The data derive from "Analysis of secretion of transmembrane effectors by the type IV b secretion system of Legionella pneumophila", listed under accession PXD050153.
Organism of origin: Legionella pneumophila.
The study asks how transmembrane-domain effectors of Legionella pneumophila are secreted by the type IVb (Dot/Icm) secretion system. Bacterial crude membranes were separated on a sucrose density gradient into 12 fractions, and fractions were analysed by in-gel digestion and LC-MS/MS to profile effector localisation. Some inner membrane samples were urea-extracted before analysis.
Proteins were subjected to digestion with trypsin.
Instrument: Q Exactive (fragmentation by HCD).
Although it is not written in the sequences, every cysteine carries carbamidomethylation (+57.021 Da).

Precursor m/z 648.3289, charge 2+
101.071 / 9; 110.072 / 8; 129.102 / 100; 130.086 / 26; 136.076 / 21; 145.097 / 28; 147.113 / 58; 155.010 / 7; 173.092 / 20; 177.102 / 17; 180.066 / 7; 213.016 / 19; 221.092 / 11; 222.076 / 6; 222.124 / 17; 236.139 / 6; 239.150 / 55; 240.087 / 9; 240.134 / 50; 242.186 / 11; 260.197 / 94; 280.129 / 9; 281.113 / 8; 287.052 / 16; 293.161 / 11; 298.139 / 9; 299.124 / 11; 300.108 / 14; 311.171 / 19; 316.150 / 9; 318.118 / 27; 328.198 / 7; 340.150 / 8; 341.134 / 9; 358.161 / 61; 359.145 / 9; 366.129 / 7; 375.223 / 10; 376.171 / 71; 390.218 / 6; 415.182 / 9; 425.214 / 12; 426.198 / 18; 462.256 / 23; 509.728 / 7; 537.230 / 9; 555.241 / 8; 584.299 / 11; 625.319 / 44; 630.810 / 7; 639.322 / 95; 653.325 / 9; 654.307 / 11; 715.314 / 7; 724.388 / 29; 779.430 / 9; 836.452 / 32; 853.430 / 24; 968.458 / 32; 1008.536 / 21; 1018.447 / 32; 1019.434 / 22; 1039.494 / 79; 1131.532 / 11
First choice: QKADEVYSDLK
Confidence: secure, 99%
Competing matches: nothing close
Modified residues: none
Matched intensity: 66%
Residues the ladder does not order: none
Explained peaks:
m/z 101.07: a1+
m/z 129.10: y1-H2O+
m/z 130.09: y1-NH3+
m/z 136.08: Imm-Y
m/z 147.11: y1+
m/z 239.15: b2-H2O+
m/z 240.13: b2-NH3+
m/z 242.19: y2-H2O+
m/z 260.20: y2+
m/z 298.14: int(SDL-H2O)
m/z 311.17: b3-NH3+
m/z 316.15: int(SDL)
m/z 328.20: b3+
m/z 366.13: int(YSD)
m/z 375.22: y3+
m/z 415.18: int(ADEV)
m/z 425.21: b4-H2O+
m/z 426.20: b4-NH3+
m/z 462.26: y4+
m/z 509.73: b9-H2O++
m/z 555.24: b5-NH3+
m/z 584.30: y10++
m/z 625.32: y5+
m/z 639.32: prec-H2O++
m/z 653.33: b6-H2O+
m/z 654.31: b6-NH3+
m/z 724.39: y6+
m/z 853.43: y7+
m/z 968.46: y8+
m/z 1018.45: b9-H2O+
m/z 1019.43: b9-NH3+
m/z 1039.49: y9+
m/z 1131.53: b10-H2O+